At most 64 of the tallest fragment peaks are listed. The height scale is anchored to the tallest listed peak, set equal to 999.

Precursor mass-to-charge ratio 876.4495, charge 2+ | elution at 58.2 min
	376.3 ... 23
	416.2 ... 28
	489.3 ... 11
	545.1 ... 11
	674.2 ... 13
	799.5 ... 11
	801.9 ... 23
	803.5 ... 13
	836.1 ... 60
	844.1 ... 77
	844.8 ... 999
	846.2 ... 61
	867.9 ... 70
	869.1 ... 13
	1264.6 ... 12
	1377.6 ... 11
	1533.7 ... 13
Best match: (+229.16)-ADEEM(+15.99)ENAQIK(+229.16)
Posterior probability: 90%
Modified residues: a TMT 6/10/11-plex tag on the N-terminus, oxidation on M5 and a TMT 6/10/11-plex tag on K11
Molecular formula: C67[13C]8H124N16[15N]2O27S
Calculated mass: 1750.8813 Da
Explained intensity: 6%
Bond coverage: 5 of 10
Protein: Actin-related protein 2 (PAPYR_10373, A0ABQ8U604)
Taxon: Paratrimastix pyriformis
Neutral mass: 1750.884 Da
Order taken from the database: A1-D2, M5-Q9
Interpreted peaks: 376.3 is y1 | 489.3 is y2 | 416.2 is b2 | 545.1 is b3 | 674.2 is b4

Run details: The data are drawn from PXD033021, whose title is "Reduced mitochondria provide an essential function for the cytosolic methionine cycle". Sample from Paratrimastix pyriformis. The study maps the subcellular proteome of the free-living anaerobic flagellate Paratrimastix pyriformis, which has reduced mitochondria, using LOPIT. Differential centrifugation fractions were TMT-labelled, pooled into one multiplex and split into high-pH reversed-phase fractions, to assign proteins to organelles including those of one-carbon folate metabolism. Recorded for this sample: material: cells; tmt channels: differential centrifugation subcellular fractions (LOPIT). For digestion, trypsin was used. For these measurements the instrument was Orbitrap Fusion and fragmentation was done by CID. Fragment m/z values are accurate only to about 0.5.